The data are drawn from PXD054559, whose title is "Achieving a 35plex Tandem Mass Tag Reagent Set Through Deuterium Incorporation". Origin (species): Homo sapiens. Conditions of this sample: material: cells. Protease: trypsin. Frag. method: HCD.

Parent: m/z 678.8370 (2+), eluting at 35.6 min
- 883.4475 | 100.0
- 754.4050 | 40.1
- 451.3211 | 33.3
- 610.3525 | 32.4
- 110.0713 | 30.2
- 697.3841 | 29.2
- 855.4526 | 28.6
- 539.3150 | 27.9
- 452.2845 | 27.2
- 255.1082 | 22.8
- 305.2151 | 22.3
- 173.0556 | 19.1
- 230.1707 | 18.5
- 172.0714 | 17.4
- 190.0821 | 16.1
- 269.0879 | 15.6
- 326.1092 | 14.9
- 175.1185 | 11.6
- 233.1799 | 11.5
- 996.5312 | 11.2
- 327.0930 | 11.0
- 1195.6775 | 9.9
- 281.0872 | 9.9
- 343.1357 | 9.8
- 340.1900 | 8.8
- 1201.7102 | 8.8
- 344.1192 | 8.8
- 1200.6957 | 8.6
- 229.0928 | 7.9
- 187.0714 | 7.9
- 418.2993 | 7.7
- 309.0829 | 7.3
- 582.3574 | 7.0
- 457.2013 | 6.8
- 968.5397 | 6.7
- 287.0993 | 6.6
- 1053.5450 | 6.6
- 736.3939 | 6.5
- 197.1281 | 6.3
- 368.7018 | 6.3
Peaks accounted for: {"y2 +GN": 190.0821, "b1 +[+304.2071]-F": 452.2845, "b2 +S": 539.3150, "b3 +A": 610.3525, "b4 +S": 697.3841, "b5 +G": 754.4050, "b6 +E": 883.4475, "b7 +L": 996.5312, "b8 +G": 1053.5450, "y2-H2O": 172.0714, "y2-NH3": 173.0556, "y3-NH3": 287.0993, "y4-H2O": 343.1357, "y4-NH3": 344.1192, "y5-NH3": 457.2013, "b5-H2O": 736.3939, "a3": 582.3574, "a6": 855.4526, "a7": 968.5397, "int GE": 187.0714, "int GNG": 229.0928, "intact tag": 305.2151}
Sequence: [+304.2071]-FSASGELGNGN [99%]
Molecular formula: C51[13C]7H90N14[15N]2O21 | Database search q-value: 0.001 | Species: Homo sapiens | Measured neutral mass: 1355.659 Da